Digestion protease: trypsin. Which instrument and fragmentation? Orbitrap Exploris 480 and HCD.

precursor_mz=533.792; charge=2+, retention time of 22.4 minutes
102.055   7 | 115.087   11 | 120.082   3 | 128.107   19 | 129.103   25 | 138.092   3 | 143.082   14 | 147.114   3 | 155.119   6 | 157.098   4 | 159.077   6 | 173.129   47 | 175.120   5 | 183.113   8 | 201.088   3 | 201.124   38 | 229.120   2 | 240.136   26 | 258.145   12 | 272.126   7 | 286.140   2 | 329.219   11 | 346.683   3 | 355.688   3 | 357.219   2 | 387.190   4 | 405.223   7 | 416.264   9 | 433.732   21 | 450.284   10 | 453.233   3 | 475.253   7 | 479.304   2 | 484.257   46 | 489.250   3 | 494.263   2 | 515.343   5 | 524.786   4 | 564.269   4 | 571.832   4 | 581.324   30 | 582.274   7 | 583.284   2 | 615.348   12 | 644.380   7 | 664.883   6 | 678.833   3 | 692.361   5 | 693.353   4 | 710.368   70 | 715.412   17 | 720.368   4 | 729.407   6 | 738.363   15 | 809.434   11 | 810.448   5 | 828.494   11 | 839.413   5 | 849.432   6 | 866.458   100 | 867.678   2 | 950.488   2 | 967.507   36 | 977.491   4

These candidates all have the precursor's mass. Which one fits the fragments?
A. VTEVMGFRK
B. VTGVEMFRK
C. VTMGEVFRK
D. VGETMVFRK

Answer: B, VTGVEMFRK.

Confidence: firm
Peak assignments: 102.055 = immonium E, 120.082 = immonium F, 129.103 = y1-H2O+, 147.114 = y1+, 157.098 = internal GV, 159.077 = internal TG, 173.129 = a2+, 183.113 = b2-H2O+, 201.124 = b2+, 229.120 = internal VE, 240.136 = b3-H2O+, 258.145 = b3+, 286.140 = internal GVE, 329.219 = a4+, 346.683 = y5-H2O++, 355.688 = y5++, 357.219 = b4+, 387.190 = internal TGVE, 405.223 = y6++, 433.732 = y7++, 450.284 = y3+, 475.253 = y8-H2O++, 484.257 = y8++, 524.786 = p-H2O++, 581.324 = y4+, 692.361 = y5-H2O+, 710.368 = y5+, 809.434 = y6+, 849.432 = y7-NH3+, 866.458 = y7+, 950.488 = y8-NH3+, 967.507 = y8+